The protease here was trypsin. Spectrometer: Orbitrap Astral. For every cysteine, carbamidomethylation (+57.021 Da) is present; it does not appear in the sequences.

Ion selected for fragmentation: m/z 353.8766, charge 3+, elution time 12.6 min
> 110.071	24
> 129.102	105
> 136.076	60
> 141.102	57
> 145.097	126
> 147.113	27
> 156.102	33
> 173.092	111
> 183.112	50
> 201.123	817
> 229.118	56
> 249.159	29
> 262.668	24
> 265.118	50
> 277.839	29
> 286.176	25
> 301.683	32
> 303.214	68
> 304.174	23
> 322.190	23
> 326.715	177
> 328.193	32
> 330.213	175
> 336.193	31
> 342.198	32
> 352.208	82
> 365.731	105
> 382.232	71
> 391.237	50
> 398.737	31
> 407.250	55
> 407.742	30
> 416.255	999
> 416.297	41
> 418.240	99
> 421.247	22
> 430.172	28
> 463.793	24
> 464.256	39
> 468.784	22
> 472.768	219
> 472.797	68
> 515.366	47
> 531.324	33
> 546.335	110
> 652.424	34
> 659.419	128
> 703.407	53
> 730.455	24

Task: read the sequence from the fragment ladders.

A precursor at m/z 353.8766 with charge 3+ means a neutral mass of 1058.608 Da.

The y ions, taken from the C-terminus, build up from water plus a proton (19.018):
y1 147.113: +128.095 = K
y2 303.214: +156.101 = R
y3 418.240: +115.026 = D
y4 546.335: +128.095 = K
y5 659.419: +113.084 = L/I
y6 730.455: +71.036 = A
End of the y ladder to MH+: 329.16 = residues not identified by this step

Reading, N- to C-terminus: [329.16 Da]ALKDRK (unresolved stretches are given as masses). Any L could be I.

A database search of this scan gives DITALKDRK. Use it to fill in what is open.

DIT accounts for the 329.16 gap (calc. 329.159).
Whole peptide: calculated 1058.608 Da, measured 1058.608.

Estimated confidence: secure, 99%
Ions assigned: 129.102 is y1-H2O | 145.097 is internal TA-CO | 147.113 is y1 | 173.092 is internal TA | 201.123 is a2 | 229.118 is b2 | 277.839 is y7+++ | 286.176 is internal ITA | 303.214 is y2 | 330.213 is y5++ | 365.731 is y6++ | 407.250 is y7-H2O++ | 407.742 is y7-NH3++ | 416.255 is y7++ | 418.240 is y3 | 463.793 is y8-H2O++ | 472.797 is y8++ | 546.335 is y4 | 659.419 is y5 | 730.455 is y6